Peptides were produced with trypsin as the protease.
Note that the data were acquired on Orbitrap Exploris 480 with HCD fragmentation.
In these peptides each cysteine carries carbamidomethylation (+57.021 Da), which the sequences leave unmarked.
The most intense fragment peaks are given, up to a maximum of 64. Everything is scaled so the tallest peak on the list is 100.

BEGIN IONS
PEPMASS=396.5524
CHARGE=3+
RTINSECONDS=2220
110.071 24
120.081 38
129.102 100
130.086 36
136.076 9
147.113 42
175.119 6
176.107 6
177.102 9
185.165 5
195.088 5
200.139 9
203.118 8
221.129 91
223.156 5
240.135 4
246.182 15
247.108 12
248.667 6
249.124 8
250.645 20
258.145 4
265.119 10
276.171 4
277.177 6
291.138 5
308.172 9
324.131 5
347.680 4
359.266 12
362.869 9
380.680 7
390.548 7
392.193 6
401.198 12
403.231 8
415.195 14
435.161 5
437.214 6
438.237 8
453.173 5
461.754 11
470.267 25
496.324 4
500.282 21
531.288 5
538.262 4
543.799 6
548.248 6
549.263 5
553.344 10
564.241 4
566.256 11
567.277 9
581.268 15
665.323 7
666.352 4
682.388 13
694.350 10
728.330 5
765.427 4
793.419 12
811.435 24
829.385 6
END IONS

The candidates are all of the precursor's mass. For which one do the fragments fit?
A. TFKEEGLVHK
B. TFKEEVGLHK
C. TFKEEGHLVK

Option C.

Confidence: firm
Annotation: {"imm(H)": 110.071, "imm(F)": 120.081, "y1-H2O": 129.102, "y1-NH3": 130.086, "y1": 147.113, "internal GH": 195.088, "a2": 221.129, "internal KE-H2O": 240.135, "y2": 246.182, "y4 2+": 248.667, "b2": 249.124, "internal KE": 258.145, "internal FK": 276.171, "y5 2+": 277.177, "internal GHL": 308.172, "internal EGH": 324.131, "y3": 359.266, "y9 3+": 362.869, "p-H2O 3+": 390.548, "b7 2+": 415.195, "internal EGHL": 437.214, "internal EEGH": 453.173, "y8-NH3 2+": 461.754, "y8 2+": 470.267, "y4": 496.324, "y9 2+": 543.799, "y5": 553.344, "y6": 682.388, "y7-H2O": 793.419, "y7": 811.435, "b7": 829.385}